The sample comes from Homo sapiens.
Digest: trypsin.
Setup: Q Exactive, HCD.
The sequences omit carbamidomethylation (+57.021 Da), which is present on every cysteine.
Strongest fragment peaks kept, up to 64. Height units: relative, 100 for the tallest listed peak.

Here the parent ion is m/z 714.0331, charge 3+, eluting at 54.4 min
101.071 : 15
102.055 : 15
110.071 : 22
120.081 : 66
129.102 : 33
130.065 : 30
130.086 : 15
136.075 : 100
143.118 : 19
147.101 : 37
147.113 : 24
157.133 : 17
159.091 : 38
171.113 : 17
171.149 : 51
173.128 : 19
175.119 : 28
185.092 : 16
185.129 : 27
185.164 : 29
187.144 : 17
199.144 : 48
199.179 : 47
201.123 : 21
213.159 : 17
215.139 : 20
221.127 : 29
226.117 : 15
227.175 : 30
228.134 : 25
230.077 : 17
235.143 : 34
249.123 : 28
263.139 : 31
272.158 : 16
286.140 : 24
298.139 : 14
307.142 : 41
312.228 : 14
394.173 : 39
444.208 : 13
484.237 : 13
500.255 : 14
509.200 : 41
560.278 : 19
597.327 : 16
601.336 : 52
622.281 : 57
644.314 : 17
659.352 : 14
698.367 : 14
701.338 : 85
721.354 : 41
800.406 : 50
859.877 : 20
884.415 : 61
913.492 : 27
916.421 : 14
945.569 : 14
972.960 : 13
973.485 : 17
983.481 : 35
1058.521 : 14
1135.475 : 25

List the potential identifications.
* IAETSITINDVVYVIDSCK 99%

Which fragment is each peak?
| m/z | ion |
|---|---|
| 102.055 | imm(E) |
| 129.102 | y1-H2O |
| 130.086 | y1-NH3 |
| 136.075 | imm(Y) |
| 147.113 | y1 |
| 157.133 | a2 |
| 185.129 | b2 |
| 307.142 | y2 |
| 394.173 | y3 |
| 444.208 | TIND internal |
| 484.237 | b5-H2O |
| 509.200 | y4 |
| 597.327 | b6-H2O |
| 622.281 | y5 |
| 698.367 | b7-H2O |
| 721.354 | y6 |
| 884.415 | y7 |
| 983.481 | y8 |
| 1058.521 | b10 |

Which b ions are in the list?
b2 and b10.

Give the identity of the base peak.
It is imm(Y) at m/z 136.075: the immonium ion of tyrosine.